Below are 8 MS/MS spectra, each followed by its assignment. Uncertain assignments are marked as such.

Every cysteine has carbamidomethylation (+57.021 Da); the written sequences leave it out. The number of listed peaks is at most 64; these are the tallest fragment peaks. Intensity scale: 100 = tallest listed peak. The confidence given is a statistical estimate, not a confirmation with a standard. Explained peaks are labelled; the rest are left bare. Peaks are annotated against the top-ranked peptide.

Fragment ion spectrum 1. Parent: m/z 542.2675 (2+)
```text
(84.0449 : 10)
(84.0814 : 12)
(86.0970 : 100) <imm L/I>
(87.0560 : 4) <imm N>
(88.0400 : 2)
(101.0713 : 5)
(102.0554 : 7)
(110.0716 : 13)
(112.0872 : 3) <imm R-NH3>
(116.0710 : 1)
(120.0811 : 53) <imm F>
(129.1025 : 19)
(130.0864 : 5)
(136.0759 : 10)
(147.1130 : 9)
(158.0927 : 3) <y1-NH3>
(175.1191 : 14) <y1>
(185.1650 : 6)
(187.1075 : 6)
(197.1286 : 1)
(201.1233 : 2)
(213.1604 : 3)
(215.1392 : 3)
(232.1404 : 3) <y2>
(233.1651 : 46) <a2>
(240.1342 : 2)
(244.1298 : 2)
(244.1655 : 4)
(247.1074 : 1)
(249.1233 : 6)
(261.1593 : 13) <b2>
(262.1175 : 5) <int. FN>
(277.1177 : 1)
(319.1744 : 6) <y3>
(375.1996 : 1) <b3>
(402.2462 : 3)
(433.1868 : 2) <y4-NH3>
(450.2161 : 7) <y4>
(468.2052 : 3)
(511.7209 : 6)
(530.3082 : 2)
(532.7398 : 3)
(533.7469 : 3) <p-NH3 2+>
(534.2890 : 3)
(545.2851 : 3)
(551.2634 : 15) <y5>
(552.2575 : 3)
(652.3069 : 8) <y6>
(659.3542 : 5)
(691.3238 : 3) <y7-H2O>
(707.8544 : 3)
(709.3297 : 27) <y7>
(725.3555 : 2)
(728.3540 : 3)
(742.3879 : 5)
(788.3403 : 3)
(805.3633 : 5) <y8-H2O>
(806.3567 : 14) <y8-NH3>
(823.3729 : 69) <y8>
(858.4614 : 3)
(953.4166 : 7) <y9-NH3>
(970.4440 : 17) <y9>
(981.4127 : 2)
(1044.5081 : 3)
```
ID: IFNGTTMSGR (almost certain, 99%)
Modifications: none
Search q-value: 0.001
Protein: Neb-cGP, isoform A (Neb-cGP, Q9W2U8)
Order not shown by the fragments: none

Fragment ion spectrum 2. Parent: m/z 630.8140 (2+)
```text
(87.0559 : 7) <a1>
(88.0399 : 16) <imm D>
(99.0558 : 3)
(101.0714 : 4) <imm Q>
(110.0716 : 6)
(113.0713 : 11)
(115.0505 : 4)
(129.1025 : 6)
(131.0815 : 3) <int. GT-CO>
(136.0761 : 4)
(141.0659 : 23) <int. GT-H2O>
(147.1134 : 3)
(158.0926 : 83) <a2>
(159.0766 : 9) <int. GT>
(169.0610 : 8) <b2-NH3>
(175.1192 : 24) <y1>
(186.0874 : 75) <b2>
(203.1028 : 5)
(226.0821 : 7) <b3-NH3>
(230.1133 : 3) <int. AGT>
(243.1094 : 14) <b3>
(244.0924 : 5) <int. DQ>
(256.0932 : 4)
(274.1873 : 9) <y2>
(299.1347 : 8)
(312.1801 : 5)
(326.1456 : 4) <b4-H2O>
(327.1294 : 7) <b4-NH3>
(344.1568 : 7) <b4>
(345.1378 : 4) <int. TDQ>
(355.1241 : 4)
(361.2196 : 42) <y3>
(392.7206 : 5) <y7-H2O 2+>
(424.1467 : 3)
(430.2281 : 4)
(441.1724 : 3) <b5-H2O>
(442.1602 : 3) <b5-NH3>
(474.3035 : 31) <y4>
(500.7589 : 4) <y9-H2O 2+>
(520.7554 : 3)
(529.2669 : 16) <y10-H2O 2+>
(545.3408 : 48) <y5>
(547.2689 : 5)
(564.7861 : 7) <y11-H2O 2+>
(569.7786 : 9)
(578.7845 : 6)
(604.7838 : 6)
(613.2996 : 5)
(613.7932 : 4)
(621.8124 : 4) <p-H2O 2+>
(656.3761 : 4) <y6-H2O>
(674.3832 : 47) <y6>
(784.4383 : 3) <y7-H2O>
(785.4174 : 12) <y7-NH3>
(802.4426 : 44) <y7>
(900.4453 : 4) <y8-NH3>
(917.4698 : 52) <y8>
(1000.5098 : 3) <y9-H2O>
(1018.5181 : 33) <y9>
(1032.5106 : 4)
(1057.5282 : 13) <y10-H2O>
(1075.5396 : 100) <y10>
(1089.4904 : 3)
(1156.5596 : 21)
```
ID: NAGTDQEALSVR (almost certain, 99%)
Modifications: none
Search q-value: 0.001
Protein: Cuticular protein 65Av (Cpr65Av, Q8I0P8)
Order not shown by the fragments: N1-A2

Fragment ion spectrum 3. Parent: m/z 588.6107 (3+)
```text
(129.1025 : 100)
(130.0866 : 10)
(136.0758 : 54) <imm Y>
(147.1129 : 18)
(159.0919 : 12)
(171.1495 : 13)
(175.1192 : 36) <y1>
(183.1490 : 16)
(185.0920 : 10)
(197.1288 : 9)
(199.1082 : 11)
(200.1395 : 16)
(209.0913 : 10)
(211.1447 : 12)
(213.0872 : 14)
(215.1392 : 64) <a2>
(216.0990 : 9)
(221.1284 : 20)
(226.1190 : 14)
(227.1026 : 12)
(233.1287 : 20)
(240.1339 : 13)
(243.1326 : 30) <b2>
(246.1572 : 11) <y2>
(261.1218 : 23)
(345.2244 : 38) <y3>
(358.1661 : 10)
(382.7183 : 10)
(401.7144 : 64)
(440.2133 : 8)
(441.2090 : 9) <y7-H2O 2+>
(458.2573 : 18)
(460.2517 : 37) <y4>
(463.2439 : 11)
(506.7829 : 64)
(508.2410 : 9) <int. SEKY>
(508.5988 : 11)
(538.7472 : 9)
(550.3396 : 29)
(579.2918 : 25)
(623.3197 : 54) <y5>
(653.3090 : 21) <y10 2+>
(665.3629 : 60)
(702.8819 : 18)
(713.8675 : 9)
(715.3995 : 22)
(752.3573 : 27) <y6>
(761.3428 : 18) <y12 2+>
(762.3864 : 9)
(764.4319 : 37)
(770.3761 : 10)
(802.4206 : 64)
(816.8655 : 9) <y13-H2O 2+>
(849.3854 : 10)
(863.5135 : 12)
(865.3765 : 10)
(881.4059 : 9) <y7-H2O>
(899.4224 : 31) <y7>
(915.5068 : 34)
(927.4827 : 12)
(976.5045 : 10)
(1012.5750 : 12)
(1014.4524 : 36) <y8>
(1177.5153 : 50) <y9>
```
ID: LESEKYDFEYDVAR (almost certain, 99%)
Modifications: none
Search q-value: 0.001
Protein: Troponin I (wupA-RB, E4NKJ4)
Order not shown by the fragments: L1-E2, S3-E4

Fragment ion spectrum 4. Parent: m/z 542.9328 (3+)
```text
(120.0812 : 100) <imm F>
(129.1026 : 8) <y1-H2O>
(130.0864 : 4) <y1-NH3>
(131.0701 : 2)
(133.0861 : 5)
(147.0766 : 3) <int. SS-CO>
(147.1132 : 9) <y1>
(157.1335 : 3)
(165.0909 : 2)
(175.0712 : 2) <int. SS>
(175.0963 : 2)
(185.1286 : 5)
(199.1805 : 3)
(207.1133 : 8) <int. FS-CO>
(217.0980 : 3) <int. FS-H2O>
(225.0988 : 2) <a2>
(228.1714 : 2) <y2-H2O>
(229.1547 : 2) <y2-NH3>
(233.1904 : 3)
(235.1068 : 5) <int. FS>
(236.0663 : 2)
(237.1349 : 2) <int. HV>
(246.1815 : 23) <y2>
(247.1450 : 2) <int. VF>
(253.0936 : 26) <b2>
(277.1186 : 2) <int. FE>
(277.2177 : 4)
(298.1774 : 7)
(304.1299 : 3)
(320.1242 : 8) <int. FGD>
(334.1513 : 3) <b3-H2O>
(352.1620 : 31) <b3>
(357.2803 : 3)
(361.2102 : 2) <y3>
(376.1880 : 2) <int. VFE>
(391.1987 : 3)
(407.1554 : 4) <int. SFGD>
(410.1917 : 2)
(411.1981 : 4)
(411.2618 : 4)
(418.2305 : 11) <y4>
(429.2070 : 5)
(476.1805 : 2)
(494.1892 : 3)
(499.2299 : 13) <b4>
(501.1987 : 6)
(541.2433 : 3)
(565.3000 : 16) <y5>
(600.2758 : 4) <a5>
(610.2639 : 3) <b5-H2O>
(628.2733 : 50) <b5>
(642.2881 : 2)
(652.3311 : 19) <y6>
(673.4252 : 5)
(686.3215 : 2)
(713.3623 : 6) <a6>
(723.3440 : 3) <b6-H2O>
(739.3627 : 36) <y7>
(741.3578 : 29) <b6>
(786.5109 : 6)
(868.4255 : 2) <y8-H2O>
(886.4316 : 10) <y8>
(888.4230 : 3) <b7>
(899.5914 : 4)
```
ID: DHVFEIFSSFGDVK (almost certain, 99%)
Modifications: none
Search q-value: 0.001
Protein: LD23870p (RnpS1, Q9VHC0)
Order not shown by the fragments: D1-H2

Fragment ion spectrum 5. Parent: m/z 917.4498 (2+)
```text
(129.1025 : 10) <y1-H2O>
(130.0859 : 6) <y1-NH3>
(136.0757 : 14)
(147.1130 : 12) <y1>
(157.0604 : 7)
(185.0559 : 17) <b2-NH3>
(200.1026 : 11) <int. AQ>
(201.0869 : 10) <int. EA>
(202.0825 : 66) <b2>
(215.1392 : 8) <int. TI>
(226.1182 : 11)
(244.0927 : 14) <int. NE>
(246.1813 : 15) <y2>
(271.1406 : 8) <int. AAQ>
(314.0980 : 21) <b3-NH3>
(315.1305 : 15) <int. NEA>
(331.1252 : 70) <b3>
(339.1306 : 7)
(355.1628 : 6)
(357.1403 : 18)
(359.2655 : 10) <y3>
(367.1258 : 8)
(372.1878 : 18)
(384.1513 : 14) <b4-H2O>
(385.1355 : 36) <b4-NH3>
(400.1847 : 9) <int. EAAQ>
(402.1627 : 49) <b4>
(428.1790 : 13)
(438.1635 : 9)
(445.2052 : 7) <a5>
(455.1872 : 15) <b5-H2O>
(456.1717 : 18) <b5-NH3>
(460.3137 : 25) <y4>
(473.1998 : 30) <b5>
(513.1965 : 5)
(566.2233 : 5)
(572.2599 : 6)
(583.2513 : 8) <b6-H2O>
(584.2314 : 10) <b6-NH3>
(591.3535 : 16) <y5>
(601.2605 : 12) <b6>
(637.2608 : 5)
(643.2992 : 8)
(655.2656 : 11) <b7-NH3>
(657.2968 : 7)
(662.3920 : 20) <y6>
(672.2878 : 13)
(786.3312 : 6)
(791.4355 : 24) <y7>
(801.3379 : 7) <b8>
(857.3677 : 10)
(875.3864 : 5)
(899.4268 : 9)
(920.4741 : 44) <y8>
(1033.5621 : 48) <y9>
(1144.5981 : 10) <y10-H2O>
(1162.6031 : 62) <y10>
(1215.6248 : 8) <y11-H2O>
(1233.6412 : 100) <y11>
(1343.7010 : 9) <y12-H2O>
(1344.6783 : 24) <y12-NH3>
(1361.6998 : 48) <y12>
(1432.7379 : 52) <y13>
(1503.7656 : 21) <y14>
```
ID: SNEAAQAEIEEAMTIVK (almost certain, 99%)
Modifications: none
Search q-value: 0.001
Protein: Splicing factor SRp54 (Srp54, O61646)
Order not shown by the fragments: S1-N2

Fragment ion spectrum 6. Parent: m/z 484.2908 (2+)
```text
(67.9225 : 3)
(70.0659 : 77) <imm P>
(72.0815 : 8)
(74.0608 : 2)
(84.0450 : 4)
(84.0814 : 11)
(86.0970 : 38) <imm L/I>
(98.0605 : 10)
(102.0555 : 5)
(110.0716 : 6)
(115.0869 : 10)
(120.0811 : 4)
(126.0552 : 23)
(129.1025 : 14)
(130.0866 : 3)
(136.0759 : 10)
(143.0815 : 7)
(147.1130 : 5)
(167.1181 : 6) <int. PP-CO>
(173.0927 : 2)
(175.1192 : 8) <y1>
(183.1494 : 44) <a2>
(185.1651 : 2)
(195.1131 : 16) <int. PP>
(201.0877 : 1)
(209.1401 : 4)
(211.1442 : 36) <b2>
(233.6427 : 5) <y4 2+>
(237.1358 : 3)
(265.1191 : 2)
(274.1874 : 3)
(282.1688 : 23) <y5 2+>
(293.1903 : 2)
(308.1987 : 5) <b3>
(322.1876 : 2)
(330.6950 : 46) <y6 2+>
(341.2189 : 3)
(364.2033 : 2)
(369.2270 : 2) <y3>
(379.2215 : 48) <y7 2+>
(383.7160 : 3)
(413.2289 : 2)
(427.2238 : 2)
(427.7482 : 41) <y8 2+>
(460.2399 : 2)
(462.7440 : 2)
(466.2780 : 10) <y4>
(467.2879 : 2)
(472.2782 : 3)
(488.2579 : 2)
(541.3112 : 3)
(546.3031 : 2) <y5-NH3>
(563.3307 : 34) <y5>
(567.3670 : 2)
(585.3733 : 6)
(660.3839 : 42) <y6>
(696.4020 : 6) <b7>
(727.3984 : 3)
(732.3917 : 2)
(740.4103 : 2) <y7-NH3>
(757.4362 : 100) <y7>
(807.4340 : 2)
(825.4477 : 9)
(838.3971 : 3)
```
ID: LPPPPPPPR (highly likely, 85%) or PLPPPPPPR (less likely, 10%)
More than one peptide fits the precursor and some of the fragments.
Modifications: none
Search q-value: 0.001
Order not shown by the fragments: none

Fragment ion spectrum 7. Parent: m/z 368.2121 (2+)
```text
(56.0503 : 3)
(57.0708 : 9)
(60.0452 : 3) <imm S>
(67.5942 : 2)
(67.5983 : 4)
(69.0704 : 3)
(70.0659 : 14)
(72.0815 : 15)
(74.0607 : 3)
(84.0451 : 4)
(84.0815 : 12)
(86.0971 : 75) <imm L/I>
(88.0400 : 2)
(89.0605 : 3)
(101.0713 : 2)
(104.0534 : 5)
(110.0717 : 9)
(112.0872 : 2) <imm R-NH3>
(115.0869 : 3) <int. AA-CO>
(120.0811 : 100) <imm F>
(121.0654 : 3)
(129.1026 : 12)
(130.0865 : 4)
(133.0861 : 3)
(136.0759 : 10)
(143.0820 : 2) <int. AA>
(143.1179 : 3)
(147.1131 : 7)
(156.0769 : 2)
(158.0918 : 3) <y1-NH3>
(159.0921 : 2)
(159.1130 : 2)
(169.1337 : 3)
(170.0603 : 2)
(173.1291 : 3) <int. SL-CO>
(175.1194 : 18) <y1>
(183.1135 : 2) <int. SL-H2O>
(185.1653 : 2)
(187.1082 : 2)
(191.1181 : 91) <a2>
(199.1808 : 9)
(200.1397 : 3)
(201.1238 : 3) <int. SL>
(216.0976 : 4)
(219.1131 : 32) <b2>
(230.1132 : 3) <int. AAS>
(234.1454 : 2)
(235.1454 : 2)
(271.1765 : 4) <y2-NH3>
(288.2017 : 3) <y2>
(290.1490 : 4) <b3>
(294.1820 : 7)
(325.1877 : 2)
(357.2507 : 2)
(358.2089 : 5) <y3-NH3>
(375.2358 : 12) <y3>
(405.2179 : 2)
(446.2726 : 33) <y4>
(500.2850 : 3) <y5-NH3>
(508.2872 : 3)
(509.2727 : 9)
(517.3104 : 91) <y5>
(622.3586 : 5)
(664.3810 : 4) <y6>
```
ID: AFAASLR (almost certain, 99%)
Modifications: none
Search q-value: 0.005
Order not shown by the fragments: none

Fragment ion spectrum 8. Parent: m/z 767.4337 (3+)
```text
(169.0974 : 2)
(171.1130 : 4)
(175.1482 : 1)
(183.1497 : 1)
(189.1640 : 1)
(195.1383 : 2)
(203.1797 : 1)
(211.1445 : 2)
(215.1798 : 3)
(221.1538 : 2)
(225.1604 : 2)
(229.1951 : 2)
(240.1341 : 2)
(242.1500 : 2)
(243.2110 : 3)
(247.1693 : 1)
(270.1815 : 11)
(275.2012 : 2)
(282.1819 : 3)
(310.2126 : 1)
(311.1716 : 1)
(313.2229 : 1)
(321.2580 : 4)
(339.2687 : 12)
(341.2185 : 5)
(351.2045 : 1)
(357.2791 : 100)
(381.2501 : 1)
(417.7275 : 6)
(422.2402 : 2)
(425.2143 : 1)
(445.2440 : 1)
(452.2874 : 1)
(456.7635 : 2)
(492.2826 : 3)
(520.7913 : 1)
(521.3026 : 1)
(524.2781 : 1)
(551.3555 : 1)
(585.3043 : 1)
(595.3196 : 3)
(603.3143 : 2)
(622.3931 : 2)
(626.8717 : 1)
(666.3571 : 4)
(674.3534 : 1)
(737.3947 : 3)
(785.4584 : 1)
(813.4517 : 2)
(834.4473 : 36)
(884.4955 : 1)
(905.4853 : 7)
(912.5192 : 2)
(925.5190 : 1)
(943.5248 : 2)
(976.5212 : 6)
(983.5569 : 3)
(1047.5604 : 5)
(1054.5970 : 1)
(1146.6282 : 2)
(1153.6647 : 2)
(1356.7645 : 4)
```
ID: unassigned

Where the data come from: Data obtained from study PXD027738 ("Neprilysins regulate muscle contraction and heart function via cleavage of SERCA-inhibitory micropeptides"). The sample material stems from Drosophila melanogaster. Sample details: material: third instar larvae; genotype: mef2-Gal4 > UAS-Nep4A::roGFP (muscle overexpression of GFP-tagged Nep4); treatment: bait: Nep4A::roGFP; extract: anti-GFP pull-down, on-bead tryptic digest. Proteins were digested with trypsin. These spectra were measured on Q Exactive.